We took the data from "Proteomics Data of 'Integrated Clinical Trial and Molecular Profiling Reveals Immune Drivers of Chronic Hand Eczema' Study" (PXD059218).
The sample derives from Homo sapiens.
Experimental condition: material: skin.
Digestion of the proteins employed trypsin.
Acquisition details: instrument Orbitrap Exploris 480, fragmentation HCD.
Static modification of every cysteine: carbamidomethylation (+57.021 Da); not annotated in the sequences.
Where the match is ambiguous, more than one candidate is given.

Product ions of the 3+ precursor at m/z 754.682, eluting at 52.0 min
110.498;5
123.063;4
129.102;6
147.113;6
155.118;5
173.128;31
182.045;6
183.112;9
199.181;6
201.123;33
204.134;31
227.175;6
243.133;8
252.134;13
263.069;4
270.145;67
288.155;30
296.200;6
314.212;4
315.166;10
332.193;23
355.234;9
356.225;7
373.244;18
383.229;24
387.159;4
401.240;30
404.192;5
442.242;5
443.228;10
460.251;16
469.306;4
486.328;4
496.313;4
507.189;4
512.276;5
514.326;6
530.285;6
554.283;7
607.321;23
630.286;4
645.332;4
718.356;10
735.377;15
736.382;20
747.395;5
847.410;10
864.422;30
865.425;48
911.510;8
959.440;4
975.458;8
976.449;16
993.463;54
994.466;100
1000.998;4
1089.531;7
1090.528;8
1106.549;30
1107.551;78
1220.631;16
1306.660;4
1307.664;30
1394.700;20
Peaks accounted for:
ion	m/z
b2	263.069
y15 2+	747.395
y9	911.510
Shortlist:
  DM(ox)PYMDPSGNNLGTAVVTAHR (very low, 30%)
  DMPYM(ox)DPSGNNLGTAVVTAHR (very low, 30%)
  other (low, 40%)
Probable co-eluting peptide: ISSLLEEQFQQGK (2+, m/z 753.89): y1 147.113, b2 201.123, y2 204.134, b3 288.155, y3 332.193, b4 401.240, y4 460.251, b5 514.326, y5 607.321, y6 735.377, y7 864.422, y8 993.463, y9 1106.549, y11 1306.660